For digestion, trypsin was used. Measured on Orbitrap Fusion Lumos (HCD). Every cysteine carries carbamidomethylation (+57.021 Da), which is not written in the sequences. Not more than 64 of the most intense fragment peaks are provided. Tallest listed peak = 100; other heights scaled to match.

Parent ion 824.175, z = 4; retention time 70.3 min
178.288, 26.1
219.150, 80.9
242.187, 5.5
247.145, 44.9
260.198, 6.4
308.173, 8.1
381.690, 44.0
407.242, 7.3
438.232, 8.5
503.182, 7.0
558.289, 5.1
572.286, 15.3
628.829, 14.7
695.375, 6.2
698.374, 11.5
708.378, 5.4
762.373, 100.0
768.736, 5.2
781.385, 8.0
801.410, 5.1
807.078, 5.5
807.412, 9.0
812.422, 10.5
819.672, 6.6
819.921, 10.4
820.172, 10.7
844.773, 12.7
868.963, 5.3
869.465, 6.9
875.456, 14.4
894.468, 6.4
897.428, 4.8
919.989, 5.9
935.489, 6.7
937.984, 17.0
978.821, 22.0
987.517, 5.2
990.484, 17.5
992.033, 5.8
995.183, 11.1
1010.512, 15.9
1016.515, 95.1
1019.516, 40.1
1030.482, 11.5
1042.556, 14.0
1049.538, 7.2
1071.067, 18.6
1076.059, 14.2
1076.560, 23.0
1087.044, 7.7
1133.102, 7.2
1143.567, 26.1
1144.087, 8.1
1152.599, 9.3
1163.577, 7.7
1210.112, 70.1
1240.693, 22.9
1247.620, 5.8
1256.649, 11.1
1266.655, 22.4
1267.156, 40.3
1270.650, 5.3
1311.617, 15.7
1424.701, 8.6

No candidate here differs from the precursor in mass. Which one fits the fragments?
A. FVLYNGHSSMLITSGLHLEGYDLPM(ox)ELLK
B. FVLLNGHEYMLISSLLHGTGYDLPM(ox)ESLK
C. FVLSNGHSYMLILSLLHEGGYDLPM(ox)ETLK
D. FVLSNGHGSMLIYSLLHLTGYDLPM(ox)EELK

D - FVLSNGHGSMLIYSLLHLTGYDLPM(ox)EELK. Ion types: b and y; matched: 5 for A, 5 for B, 5 for C and 33 for D.

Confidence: almost certain
Annotated peaks: y2 (260.20) | y6 (762.37) | y6++ (381.69) | y7 (875.46) | y7++ (438.23) | y8 (990.48) | y11 (1311.62) | y12 (1424.70) | y13++ (781.39) | y15++ (894.47) | y16++ (937.98) | y17++ (1019.52) | y18++ (1076.06) | y26+++ (978.82) | y27+++ (1016.52) | y28+++ (1049.54) | b2 (247.15) | b10 (1030.48) | b11 (1143.57) | b11++ (572.29) | b12 (1256.65) | b12++ (628.83) | b17++ (935.49) | b18++ (992.03) | b19++ (1042.56) | b19+++ (695.38) | b20++ (1071.07) | b21++ (1152.60) | b21+++ (768.74) | b22++ (1210.11) | b22+++ (807.08) | b23++ (1266.66) | b23+++ (844.77) | y2-H2O (242.19) | y6-CH4SO (698.37) | y11-CH4SO (1247.62) | y17-CH4SO++ (987.52) | y17-H2O++ (1010.51) | b15-H2O++ (801.41) | b21-NH3++ (1144.09) | a2 (219.15) | parent-H2O++++ (819.67) | parent-NH3++++ (819.92) | int(PM(ox)EE) (503.18) | b22+++ M+1 (807.41) | parent-NH3++++ M+1 (820.17) | y18++ M+1 (1076.56) | b23++ M+1 (1267.16)